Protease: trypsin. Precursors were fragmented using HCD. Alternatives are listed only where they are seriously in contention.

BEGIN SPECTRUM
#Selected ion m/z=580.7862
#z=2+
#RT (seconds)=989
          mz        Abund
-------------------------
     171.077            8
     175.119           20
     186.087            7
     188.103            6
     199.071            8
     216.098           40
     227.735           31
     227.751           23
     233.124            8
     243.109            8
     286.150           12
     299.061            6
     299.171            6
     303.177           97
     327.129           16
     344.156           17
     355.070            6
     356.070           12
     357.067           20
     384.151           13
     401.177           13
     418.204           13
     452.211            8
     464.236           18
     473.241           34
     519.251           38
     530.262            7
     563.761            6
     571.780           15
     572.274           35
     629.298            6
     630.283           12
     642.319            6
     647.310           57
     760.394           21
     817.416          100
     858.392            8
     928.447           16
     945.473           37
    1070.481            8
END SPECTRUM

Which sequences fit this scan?
1) TNQGLQTDQR 99%

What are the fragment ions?
  175.119 y1
  186.087 internal QG
  188.103 a2
  199.071 b2-17
  216.098 b2
  243.109 internal NQ
  286.150 y2-17
  299.171 internal QGL
  303.177 y2
  327.129 b3-17
  344.156 b3
  384.151 b4-17
  401.177 b4
  418.204 y3
  464.236 y8-18(2+)
  473.241 y8(2+)
  519.251 y4
  530.262 y9(2+)
  571.780 precursor-18(2+)
  572.274 precursor-17(2+)
  629.298 y5-18
  630.283 y5-17
  642.319 b6
  647.310 y5
  760.394 y6
  817.416 y7
  858.392 b8
  928.447 y8-17
  945.473 y8

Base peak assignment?
Ion: y7. m/z: 817.416. Corresponds to the last 7 residues (GLQTDQR), charge 1+.

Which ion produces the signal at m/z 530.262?
Ion y9(2+) is the peak at m/z 530.262: the last 9 residues (NQGLQTDQR), charge 2+.

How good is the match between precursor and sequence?
The calculated value is m/z 580.7864, and the resulting error is -0.3 ppm.

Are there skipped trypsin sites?
No missed cleavages.